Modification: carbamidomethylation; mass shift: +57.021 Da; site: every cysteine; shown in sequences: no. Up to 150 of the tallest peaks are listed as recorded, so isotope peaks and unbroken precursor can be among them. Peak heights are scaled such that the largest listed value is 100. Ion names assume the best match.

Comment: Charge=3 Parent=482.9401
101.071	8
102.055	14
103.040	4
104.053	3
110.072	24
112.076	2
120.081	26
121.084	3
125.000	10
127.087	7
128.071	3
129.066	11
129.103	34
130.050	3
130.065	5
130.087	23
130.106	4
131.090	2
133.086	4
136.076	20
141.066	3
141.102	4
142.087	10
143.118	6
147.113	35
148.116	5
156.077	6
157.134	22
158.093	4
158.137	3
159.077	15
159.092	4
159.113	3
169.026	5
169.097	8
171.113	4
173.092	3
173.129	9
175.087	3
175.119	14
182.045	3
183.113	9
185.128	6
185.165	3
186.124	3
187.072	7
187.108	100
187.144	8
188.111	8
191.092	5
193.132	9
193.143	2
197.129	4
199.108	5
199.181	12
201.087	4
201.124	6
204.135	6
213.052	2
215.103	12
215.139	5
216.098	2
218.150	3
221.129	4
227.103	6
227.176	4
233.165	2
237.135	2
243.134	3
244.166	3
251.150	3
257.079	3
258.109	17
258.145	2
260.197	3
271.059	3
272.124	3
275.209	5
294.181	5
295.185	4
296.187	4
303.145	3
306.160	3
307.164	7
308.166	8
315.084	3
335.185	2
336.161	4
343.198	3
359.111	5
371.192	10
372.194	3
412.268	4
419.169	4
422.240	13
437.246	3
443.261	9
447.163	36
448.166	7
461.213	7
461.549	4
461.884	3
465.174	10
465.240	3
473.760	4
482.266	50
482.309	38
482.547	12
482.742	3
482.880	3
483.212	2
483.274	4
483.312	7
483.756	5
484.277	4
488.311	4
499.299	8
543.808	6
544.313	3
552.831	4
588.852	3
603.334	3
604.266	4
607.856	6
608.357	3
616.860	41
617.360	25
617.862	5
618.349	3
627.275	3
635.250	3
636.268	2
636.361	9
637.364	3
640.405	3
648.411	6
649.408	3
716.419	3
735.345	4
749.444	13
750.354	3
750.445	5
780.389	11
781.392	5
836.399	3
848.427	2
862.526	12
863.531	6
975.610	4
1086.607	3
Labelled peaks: 147.11 y1 +K | 275.21 y2 +K | 412.27 y3 +H | 499.30 y4 +S | 636.36 y5 +H | 749.44 y6 +L | 862.53 y7 +L | 975.61 y8 +I | 488.31 y8++ | 552.83 y9++ +Q[Deamidated] | 616.86 y11++ +GA | 215.10 b2 +DV | 272.12 b3 +G | 129.10 y1-H2O | 130.09 y1-NH3 | 618.35 y5-H2O | 607.86 y11-H2O++ | 187.11 a2 | 258.11 internal-GAQ[Deamidated] | 371.19 internal-GAQ[Deamidated]I | 110.07 imm H | 131.09 y1-NH3 13C | 148.12 y1 13C | 188.11 a2 13C | 372.19 internal-GAQ[Deamidated]I 13C | 608.36 y11-H2O++ 13C | 617.36 y11++ 13C | 617.86 y11++ 13C2 | 637.36 y5 13C | 750.45 y6 13C | 863.53 y7 13C
Proposed peptide: DVGAQ[Deamidated]ILLHSHKK
ID confidence: 99%
PTMs: deamidation on Q5
Theoretical neutral mass: 1445.7991 Da
From protein: Cytosolic non-specific dipeptidase (CNDP2, Q96KP4)
Residues: 290-302
Organism: Homo sapiens

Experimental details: Material from Homo sapiens was analysed. Recorded for this sample: material: saliva; clinical group: healthy; fraction: 4. enzyme=trypsin. MS/MS fragmentation: HCD.